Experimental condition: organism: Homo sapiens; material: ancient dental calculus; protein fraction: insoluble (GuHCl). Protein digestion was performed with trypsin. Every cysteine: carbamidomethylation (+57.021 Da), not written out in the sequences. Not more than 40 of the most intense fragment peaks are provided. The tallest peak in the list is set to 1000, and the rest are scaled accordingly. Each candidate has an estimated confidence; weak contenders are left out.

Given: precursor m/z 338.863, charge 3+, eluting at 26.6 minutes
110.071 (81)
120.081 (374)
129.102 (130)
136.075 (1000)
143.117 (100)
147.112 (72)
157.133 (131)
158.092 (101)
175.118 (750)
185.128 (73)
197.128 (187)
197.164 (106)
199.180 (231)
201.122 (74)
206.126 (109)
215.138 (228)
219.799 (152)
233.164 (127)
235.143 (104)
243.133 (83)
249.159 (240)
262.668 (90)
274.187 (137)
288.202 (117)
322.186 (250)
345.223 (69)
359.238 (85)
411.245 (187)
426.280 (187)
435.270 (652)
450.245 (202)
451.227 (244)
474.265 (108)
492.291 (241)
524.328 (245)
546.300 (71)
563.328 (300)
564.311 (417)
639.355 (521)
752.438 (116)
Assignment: VYLDLHVR
Confidence: 99%
Modified residues: none
Share of listed intensity explained: 40%
Backbone bonds with an ion: 6 of 7
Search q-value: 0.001
Residues whose order the peaks leave open: V1-Y2
Peaks accounted for:
110.071 (81) <H immonium>
120.081 (374) <unknown>
129.102 (130) <unknown>
136.075 (1000) <Y immonium>
143.117 (100) <unknown>
147.112 (72) <unknown>
157.133 (131) <unknown>
158.092 (101) <y_1-NH3>
175.118 (750) <y_1>
185.128 (73) <unknown>
197.128 (187) <unknown>
197.164 (106) <unknown>
199.180 (231) <unknown>
201.122 (74) <unknown>
206.126 (109) <y_3^2+>
215.138 (228) <unknown>
219.799 (152) <unknown>
233.164 (127) <unknown>
235.143 (104) <a_2>
243.133 (83) <unknown>
249.159 (240) <unknown>
262.668 (90) <y_4^2+>
274.187 (137) <y_2>
288.202 (117) <unknown>
322.186 (250) <unknown>
345.223 (69) <unknown>
359.238 (85) <unknown>
411.245 (187) <y_3>
426.280 (187) <unknown>
435.270 (652) <unknown>
450.245 (202) <unknown>
451.227 (244) <unknown>
474.265 (108) <unknown>
492.291 (241) <unknown>
524.328 (245) <y_4>
546.300 (71) <unknown>
563.328 (300) <unknown>
564.311 (417) <unknown>
639.355 (521) <y_5>
752.438 (116) <y_6>